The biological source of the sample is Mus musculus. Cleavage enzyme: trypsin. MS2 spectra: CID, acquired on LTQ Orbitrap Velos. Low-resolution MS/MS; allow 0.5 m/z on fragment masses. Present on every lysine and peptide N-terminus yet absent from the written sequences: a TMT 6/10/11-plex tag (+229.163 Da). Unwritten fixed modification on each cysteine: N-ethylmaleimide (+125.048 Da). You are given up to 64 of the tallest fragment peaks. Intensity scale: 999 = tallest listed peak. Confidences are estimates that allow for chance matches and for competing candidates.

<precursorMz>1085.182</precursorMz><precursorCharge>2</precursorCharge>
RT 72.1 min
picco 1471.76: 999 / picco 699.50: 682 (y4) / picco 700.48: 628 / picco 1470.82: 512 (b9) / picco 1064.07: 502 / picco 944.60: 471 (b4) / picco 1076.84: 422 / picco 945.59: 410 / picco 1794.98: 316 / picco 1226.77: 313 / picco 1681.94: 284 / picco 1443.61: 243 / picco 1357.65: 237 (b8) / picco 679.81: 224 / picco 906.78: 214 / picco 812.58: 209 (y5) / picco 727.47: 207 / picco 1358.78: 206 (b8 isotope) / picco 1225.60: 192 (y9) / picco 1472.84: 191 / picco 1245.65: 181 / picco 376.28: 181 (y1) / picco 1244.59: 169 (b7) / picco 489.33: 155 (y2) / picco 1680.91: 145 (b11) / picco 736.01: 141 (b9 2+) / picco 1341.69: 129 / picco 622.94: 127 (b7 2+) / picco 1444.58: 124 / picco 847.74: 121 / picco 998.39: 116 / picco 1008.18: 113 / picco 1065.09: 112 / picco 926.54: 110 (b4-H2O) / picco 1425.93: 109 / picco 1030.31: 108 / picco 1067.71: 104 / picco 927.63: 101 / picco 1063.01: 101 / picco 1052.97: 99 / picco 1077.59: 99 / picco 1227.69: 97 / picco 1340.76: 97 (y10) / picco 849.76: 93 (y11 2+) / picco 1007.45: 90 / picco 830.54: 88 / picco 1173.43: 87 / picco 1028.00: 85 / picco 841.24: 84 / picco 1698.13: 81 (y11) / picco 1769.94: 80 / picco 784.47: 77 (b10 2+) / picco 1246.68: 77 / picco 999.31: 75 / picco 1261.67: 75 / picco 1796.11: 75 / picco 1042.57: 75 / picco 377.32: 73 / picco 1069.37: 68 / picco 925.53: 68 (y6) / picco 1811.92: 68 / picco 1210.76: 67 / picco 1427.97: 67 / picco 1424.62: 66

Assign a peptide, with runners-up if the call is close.
ELKDNGELLPILK (99%)

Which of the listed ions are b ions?
b4, b7, b8, b9, b10 and b11.

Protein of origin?
Glutaredoxin-3 (Glrx3, Q9CQM9), residues 322 to 334.

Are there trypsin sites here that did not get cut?
1, C-terminal to K3.